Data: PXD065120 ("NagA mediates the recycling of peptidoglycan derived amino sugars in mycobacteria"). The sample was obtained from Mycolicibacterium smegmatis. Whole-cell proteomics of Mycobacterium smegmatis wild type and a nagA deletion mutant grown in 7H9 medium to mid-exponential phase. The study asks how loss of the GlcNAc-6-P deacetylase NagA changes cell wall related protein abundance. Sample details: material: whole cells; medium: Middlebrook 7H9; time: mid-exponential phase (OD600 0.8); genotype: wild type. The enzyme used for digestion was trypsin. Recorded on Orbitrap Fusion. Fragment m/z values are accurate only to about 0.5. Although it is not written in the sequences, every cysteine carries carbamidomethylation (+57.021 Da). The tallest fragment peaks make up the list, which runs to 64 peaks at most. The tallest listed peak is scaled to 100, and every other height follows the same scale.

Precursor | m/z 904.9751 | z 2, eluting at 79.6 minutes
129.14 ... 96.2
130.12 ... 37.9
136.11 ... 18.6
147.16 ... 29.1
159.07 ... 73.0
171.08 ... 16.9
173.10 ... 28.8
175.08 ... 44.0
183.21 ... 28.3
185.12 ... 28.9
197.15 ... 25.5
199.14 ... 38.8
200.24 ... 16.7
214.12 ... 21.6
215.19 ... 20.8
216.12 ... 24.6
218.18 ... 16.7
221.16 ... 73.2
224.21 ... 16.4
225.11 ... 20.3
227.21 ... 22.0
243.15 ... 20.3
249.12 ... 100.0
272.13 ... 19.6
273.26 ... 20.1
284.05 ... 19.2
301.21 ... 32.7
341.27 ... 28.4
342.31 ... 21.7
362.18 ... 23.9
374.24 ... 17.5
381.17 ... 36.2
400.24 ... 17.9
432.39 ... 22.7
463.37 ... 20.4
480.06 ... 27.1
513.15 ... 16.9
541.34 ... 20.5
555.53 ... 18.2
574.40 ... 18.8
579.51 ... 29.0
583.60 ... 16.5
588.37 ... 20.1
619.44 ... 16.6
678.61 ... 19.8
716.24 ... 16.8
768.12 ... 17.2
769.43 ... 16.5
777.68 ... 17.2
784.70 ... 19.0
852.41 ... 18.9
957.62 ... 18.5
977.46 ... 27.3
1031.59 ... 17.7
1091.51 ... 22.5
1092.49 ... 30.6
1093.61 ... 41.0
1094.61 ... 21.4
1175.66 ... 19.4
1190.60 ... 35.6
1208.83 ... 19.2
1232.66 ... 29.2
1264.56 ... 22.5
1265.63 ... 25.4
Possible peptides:
1. TFITNGPDADVVVVYAK, 0.99
Modified residues: none
Formula: C83H129N19O26
Theoretical neutral mass: 1807.9356 Da
Error: +0.0 ppm
Bonds covered: 8 of 16
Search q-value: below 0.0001
Neutral mass: 1807.936 Da
Order not fixed by the main ion series: T1-F2, P7-V14
Fragment ions:
129.14 ... 96.2 [y1-H2O+]
130.12 ... 37.9 [?]
136.11 ... 18.6 [imm Y]
147.16 ... 29.1 [y1+]
159.07 ... 73.0 [?]
171.08 ... 16.9 [?]
173.10 ... 28.8 [?]
175.08 ... 44.0 [?]
183.21 ... 28.3 [?]
185.12 ... 28.9 [?]
197.15 ... 25.5 [?]
199.14 ... 38.8 [?]
200.24 ... 16.7 [?]
214.12 ... 21.6 [?]
215.19 ... 20.8 [?]
216.12 ... 24.6 [?]
218.18 ... 16.7 [y2+]
221.16 ... 73.2 [a2+]
224.21 ... 16.4 [?]
225.11 ... 20.3 [?]
227.21 ... 22.0 [?]
243.15 ... 20.3 [?]
249.12 ... 100.0 [b2+]
272.13 ... 19.6 [?]
273.26 ... 20.1 [?]
284.05 ... 19.2 [?]
301.21 ... 32.7 [?]
341.27 ... 28.4 [?]
342.31 ... 21.7 [?]
362.18 ... 23.9 [b3+]
374.24 ... 17.5 [?]
381.17 ... 36.2 [y3+]
400.24 ... 17.9 [?]
432.39 ... 22.7 [?]
463.37 ... 20.4 [b4+]
480.06 ... 27.1 [?]
513.15 ... 16.9 [?]
541.34 ... 20.5 [?]
555.53 ... 18.2 [?]
574.40 ... 18.8 [?]
579.51 ... 29.0 [?]
583.60 ... 16.5 [?]
588.37 ... 20.1 [y11++]
619.44 ... 16.6 [?]
678.61 ... 19.8 [?]
716.24 ... 16.8 [?]
768.12 ... 17.2 [?]
769.43 ... 16.5 [?]
777.68 ... 17.2 [?]
784.70 ... 19.0 [?]
852.41 ... 18.9 [?]
957.62 ... 18.5 [?]
977.46 ... 27.3 [?]
1031.59 ... 17.7 [?]
1091.51 ... 22.5 [?]
1092.49 ... 30.6 [?]
1093.61 ... 41.0 [?]
1094.61 ... 21.4 [?]
1175.66 ... 19.4 [y11+]
1190.60 ... 35.6 [?]
1208.83 ... 19.2 [?]
1232.66 ... 29.2 [y12+]
1264.56 ... 22.5 [?]
1265.63 ... 25.4 [?]